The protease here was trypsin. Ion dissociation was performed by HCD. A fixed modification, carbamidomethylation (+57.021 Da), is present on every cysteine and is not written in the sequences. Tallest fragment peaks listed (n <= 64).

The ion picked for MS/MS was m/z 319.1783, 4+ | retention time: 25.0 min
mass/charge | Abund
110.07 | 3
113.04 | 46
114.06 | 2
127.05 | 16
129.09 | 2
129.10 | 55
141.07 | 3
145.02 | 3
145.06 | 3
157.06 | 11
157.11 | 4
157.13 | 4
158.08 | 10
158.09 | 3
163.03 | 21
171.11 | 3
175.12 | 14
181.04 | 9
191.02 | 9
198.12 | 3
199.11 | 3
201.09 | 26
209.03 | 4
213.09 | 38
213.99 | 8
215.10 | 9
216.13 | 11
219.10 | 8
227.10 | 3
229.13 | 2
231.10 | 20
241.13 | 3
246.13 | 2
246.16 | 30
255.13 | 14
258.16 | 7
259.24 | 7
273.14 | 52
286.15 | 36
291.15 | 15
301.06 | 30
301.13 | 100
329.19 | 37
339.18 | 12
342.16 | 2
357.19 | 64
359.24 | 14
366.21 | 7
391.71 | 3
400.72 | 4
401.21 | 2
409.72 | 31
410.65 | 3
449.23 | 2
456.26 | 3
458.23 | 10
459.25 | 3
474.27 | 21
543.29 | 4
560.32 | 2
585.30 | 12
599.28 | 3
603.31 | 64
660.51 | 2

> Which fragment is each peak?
{"y1 +R": 175.12, "y2 +A": 246.16, "y3 +L": 359.24, "y4 +D": 474.27, "y5 +E": 603.31, "y6^2 +K": 366.21, "y7^2 +S": 409.72, "y8^2 +V": 459.25, "b2 +RE": 286.15, "b3 +A": 357.19, "b4 +V": 456.26, "b5 +S": 543.29, "b7^2 +KE": 400.72, "b8^2 +D": 458.23, "y1-H2O": 157.11, "y1-NH3": 158.09, "y2-NH3": 229.13, "y5-H2O": 585.30, "y7-NH3^2": 401.21, "b3-H2O": 339.18, "b7-H2O^2": 391.71, "b8-H2O^2": 449.23, "a2": 258.16, "a3": 329.19, "int AV": 171.11, "int SK-H2O": 198.12, "int EA": 201.09, "int SK": 216.13}

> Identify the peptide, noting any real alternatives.
REAVSKEDLAR
P(correct): 0.99
Lower-ranked matches: none close

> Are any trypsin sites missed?
2 in total, after R1 and K6.